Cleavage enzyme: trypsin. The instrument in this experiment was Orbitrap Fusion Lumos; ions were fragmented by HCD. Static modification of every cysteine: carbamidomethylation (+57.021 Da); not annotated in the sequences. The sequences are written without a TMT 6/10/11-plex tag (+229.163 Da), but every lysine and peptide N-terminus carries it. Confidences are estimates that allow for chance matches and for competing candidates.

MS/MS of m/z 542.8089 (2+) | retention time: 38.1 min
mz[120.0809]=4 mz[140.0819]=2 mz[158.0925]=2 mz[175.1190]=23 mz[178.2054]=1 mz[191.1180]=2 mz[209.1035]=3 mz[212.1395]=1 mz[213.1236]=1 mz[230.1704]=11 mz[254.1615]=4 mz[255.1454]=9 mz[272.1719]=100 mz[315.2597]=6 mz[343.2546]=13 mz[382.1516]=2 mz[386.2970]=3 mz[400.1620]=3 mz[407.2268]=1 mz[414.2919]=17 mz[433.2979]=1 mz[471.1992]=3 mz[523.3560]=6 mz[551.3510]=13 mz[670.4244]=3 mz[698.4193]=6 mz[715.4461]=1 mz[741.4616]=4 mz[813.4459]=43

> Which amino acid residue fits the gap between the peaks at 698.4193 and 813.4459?
The gap comes to 115.0266. The residue that fits is aspartate (D), residue mass 115.0269.

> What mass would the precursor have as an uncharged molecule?
Taking the proton mass 1.00728 off the m/z and then multiplying by 2 gives 1083.603 Da.

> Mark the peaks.
Imm-F 120.08
y1-NH3 158.09
y1 175.12
int. AH 209.10
intact tag 230.17
y2-H2O 254.16
y2-NH3 255.15
y2 272.17
a1 315.26
b1 343.25
a2 386.30
int. HFD 400.16
b5++ 407.23
b2 414.29
int. AHFD 471.20
a3 523.36
b3 551.35
a4 670.42
b4 698.42
b5 813.45

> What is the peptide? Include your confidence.
  LAHFDPR (0.99)

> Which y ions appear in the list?
y1 and y2.

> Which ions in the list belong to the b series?
b1, b2, b3, b4 and b5.

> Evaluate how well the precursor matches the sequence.
The theoretical m/z is 542.8087, which gives an error of +0.4 ppm.

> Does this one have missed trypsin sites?
None.